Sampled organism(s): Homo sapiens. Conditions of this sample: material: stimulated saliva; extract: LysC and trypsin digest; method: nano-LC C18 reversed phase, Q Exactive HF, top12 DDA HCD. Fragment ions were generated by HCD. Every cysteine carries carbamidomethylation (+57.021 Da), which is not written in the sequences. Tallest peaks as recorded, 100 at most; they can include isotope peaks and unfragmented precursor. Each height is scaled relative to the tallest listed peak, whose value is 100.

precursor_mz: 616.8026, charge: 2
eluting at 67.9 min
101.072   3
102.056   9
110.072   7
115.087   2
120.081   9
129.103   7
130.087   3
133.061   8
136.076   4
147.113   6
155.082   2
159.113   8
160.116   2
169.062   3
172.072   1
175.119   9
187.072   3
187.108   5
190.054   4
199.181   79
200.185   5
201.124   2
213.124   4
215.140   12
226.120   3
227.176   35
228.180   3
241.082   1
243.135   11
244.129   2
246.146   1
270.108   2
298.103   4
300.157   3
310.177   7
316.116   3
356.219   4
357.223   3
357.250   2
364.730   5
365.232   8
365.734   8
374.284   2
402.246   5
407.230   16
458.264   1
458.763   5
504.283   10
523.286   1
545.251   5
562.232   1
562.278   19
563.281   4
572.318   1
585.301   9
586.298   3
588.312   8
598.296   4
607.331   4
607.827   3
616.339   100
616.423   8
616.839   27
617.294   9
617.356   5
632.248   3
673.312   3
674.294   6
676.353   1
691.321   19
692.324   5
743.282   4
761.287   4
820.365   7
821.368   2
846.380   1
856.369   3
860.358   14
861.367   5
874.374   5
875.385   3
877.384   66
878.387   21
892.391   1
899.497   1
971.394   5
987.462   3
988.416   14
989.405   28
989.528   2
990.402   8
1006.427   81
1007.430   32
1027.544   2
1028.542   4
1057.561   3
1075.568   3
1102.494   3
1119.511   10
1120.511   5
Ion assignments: {"133.06": "y1 +N", "246.15": "y2 +L", "402.25": "y3 +R", "562.28": "y4 +C", "691.32": "y5 +E", "820.37": "y6 +E", "877.38": "y7 +G", "1006.43": "y8 +E", "1119.51": "y9 +L", "227.18": "b2 +LL", "356.22": "b3 +E", "987.46": "b8", "545.25": "y4-NH3", "673.31": "y5-H2O", "674.29": "y5-NH3", "860.36": "y7-NH3", "988.42": "y8-H2O", "989.41": "y8-NH3", "1102.49": "y9-NH3", "199.18": "a2", "169.06": "EG-H2O internal", "187.07": "EG internal", "215.14": "LE-CO internal", "243.14": "LE internal", "298.10": "EGE-H2O internal", "300.16": "LEG internal", "316.12": "EGE internal", "102.06": "immonium E", "200.19": "a2 M+1", "228.18": "b2 M+1", "563.28": "y4 M+1", "692.32": "y5 M+1", "821.37": "y6 M+1", "861.37": "y7-NH3 M+1", "878.39": "y7 M+1", "990.40": "y8-NH3 M+1", "1007.43": "y8 M+1", "1120.51": "y9 M+1"}
ID: LLEGEECRLN, very strong
Mods: only the fixed ones
Calculated mass: 1231.5867 Da
Explained intensity: 59%
Cleavages seen: 9 of 9